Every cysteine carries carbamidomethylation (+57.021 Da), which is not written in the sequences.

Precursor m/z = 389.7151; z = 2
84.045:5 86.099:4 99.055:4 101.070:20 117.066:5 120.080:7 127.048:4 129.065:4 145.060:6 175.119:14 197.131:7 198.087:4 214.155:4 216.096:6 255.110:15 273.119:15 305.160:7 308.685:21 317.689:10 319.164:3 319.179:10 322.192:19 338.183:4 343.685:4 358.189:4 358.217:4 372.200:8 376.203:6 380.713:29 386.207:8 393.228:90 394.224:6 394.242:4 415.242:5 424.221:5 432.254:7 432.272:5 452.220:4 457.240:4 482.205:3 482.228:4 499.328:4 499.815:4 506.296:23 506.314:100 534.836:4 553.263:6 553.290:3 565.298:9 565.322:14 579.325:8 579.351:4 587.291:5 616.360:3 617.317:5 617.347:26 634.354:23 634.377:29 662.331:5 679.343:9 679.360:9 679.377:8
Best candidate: GSQIAFR
Estimated probability: 99%
Mods: none
Molecular formula: C34H55N11O10
Monoisotopic mass: 777.4133 Da
Mass error: +3.0 ppm
Organism: Homo sapiens
Fragment ions:
84.045 5 immonium Q-NH3
86.099 4 immonium L/I
99.055 4 ?
101.070 20 immonium Q
117.066 5 a2
120.080 7 immonium F
127.048 4 ?
129.065 4 ?
145.060 6 b2
175.119 14 y1
197.131 7 ?
198.087 4 ?
214.155 4 ?
216.096 6 ?
255.110 15 b3-H2O
273.119 15 b3
305.160 7 y2-NH3
308.685 21 ?
317.689 10 y5++
319.164 3 ?
319.179 10 ?
322.192 19 y2
338.183 4 ?
343.685 4 ?
358.189 4 ?
358.217 4 ?
372.200 8 ?
376.203 6 y3-NH3
380.713 29 precursor-H2O++
386.207 8 b4
393.228 90 y3
394.224 6 ?
394.242 4 ?
415.242 5 ?
424.221 5 ?
432.254 7 ?
432.272 5 ?
452.220 4 ?
457.240 4 b5
482.205 3 ?
482.228 4 ?
499.328 4 ?
499.815 4 ?
506.296 23 ?
506.314 100 y4
534.836 4 ?
553.263 6 ?
553.290 3 ?
565.298 9 ?
565.322 14 ?
579.325 8 ?
579.351 4 ?
587.291 5 b6-NH3
616.360 3 ?
617.317 5 ?
617.347 26 y5-NH3
634.354 23 ?
634.377 29 y5
662.331 5 ?
679.343 9 ?
679.360 9 ?
679.377 8 ?

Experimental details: Biological source: Homo sapiens. Deep one-shot shotgun proteome profiling of an adult human dermal fibroblast cell line using a two-meter monolithic silica C18 capillary column without prefractionation. Triplicate measurements were merged to build a customised protein database for a project on iPS cells. Digest: trypsin. These spectra were measured on TripleTOF 5600.